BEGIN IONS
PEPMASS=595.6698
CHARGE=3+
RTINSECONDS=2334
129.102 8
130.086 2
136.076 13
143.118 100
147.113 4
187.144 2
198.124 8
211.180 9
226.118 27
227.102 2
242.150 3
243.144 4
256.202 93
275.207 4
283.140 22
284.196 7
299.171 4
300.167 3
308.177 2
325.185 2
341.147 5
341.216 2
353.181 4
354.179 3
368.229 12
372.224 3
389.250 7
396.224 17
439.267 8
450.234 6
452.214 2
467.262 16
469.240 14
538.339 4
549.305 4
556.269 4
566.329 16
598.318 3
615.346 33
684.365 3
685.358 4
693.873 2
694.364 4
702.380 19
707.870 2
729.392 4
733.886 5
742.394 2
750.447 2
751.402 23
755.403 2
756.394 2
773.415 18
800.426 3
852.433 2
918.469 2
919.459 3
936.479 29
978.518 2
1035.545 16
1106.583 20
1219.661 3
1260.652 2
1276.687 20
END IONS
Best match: [Carbamidomethyl]-LLPQGLAVYASPENKK
Reliability: 0.70
Runners-up: anything else, 0.30
Precursor neutral mass: 1783.988 Da
Marked peaks: 143.118 -> a1, 256.202 -> a2, 615.346 -> y5, 936.479 -> y8, 226.118 -> int PQ, 751.402 -> y14(2+), 283.140 -> int PQG, 1276.687 -> y12, 1106.583 -> y10, 702.380 -> y6, 773.415 -> y7, 396.224 -> int LPQG, 1035.545 -> y9, 467.262 -> int PQGLA, 566.329 -> b5, 469.240 -> int PENK, 136.076 -> Imm-Y, 198.124 -> int PQ-CO, 129.102 -> y1-H2O, 284.196 -> b2, 389.250 -> y3, 341.147 -> int PEN, 243.144 -> int NK, 694.364 -> y13-NH3(2+), 147.113 -> y1, 685.358 -> y6-NH3, 299.171 -> y5-H2O(2+), 275.207 -> y2, 549.305 -> b5-NH3, 919.459 -> y8-NH3, 598.318 -> y5-NH3, 242.150 -> int GLA, 1219.661 -> y11, 684.365 -> y6-H2O, 372.224 -> y3-NH3, 341.216 -> int GLAV, 130.086 -> y1-NH3, 227.102 -> int PE, 750.447 -> b7, 742.394 -> y14-H2O(2+), 693.873 -> y13-H2O(2+), 918.469 -> y8-H2O, 755.403 -> y7-H2O, 308.177 -> y5(2+), 756.394 -> y7-NH3

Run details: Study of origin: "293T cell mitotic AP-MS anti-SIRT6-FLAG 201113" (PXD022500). Derived from Homo sapiens. The digesting enzyme was trypsin. The instrument was Q Exactive HF, and the fragmentation method was HCD.